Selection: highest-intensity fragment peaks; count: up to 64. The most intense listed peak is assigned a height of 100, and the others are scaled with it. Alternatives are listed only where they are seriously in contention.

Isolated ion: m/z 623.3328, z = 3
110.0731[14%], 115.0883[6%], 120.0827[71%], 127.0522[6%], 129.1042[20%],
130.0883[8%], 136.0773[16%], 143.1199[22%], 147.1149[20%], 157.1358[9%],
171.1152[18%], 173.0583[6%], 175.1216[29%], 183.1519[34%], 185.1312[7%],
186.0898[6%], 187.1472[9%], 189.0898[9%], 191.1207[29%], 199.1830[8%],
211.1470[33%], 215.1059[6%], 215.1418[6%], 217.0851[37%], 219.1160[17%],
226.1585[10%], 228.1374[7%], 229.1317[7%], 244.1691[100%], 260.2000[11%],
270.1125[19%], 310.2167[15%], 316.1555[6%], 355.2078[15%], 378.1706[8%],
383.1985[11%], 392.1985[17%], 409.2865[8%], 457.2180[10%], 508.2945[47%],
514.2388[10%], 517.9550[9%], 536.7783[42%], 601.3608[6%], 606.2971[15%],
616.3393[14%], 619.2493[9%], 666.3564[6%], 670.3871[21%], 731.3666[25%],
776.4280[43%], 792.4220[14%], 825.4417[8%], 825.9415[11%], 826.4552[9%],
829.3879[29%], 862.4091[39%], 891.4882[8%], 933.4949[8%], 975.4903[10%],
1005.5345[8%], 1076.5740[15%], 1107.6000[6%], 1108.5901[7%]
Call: FASDVQLGYNGKDVNLK (prob. 0.90)
Mods: none
Chemical formula: C83H130N22O27
From protein: Phosphocarrier protein HPr (ptsH, A0A1D2KKG1)
Protein's organism: Brochothrix thermosphacta
Measured neutral mass: 1866.977 Da
Residues whose order the peaks leave open: F1-A2, S3-L7, G8-N15
Marked peaks: 120.0827 -> imm F; 191.1207 -> a2; 147.1149 -> y1; 129.1042 -> y1-H2O; 219.1160 -> b2; 136.0773 -> imm Y; 825.9415 -> y15^2+ iso1; 260.2000 -> y2; 825.4417 -> y15^2+; 130.0883 -> y1-NH3; 1107.6000 -> y10; 666.3564 -> y12-NH3^2+
Another precursor seems to contribute: GDPLMDGSIDPK (2+, m/z 622.81): 173.0583 -> b2; 244.1691 -> y2; 270.1125 -> b3; 383.1985 -> b4; 514.2388 -> b5; 616.3393 -> y6; 731.3666 -> y7; 862.4091 -> y8; 975.4903 -> y9

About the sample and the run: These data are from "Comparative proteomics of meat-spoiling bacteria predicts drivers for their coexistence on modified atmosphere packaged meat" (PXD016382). Experimental condition: material: bacterial cells; medium: meat simulation medium; time: exponential growth phase. Enzyme used for proteolysis: trypsin. Spectra from Q Exactive HF-X, fragmentation method HCD.